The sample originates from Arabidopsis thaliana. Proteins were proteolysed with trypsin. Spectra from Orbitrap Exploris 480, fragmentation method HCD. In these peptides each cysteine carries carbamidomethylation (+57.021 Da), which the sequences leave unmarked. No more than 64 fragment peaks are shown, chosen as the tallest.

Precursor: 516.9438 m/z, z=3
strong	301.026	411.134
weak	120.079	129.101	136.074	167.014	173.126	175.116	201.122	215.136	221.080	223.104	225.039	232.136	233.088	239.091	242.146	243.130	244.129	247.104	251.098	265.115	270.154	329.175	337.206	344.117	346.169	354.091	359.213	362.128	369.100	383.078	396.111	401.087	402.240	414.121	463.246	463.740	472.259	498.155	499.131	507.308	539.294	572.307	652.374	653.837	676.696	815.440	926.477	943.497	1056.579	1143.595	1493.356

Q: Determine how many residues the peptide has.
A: Number of residues: 13.

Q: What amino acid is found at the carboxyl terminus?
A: R (arginine).

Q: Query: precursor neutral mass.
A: Using (m/z − 1.00728) × 3, the mass is 1547.810 Da.

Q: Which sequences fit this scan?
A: IEYSLQYIHGIGR
Match confidence: 99%

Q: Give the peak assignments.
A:
a2: 215.136
y7: 815.440
y5: 539.294
y4: 402.240
imm. Y: 136.074
y8: 943.497
y6: 652.374
b2: 243.130
y8-NH3^2: 463.740
y10^2: 572.307
SLQ internal: 329.175
y11^2: 653.837
y2: 232.136
y8-NH3: 926.477
y1: 175.116
y5^2: 270.154
y9: 1056.579